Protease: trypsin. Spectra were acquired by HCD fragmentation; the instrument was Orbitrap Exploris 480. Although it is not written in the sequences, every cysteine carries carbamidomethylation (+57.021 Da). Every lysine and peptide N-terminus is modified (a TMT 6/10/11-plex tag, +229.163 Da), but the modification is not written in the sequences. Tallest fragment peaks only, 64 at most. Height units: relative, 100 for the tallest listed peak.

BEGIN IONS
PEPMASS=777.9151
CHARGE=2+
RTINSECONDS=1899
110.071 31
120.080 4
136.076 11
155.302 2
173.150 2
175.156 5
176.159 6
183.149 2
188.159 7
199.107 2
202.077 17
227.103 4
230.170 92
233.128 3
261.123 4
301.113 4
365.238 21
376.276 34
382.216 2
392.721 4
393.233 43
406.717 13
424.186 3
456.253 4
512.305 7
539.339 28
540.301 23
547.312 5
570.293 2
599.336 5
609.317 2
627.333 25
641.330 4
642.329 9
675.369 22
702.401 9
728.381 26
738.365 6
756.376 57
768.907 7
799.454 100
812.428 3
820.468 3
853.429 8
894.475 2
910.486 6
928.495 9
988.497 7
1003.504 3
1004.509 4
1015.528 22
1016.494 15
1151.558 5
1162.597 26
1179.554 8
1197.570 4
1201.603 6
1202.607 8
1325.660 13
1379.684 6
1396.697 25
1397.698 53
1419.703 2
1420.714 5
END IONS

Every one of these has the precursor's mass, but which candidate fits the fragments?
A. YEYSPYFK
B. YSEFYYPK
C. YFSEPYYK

Pick C, YFSEPYYK.

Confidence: 99%
What each peak is:
- 376.276: y1
- 539.339: y2
- 702.401: y3
- 799.454: y4
- 928.495: y5
- 1015.528: y6
- 1162.597: y7
- 393.233: b1
- 540.301: b2
- 627.333: b3
- 756.376: b4
- 853.429: b5
- 1016.494: b6
- 1179.554: b7
- 910.486: y5-H2O
- 609.317: b3-H2O
- 738.365: b4-H2O
- 365.238: a1
- 512.305: a2
- 599.336: a3
- 728.381: a4
- 988.497: a6
- 1151.558: a7
- 768.907: precursor-H2O²⁺
- 199.107: int(EP-CO)
- 227.103: int(EP)
- 233.128: int(PY-CO)
- 261.123: int(PY)
- 424.186: int(PYY)
- 120.080: F immonium
- 136.076: Y immonium
- 230.170: cleaved tag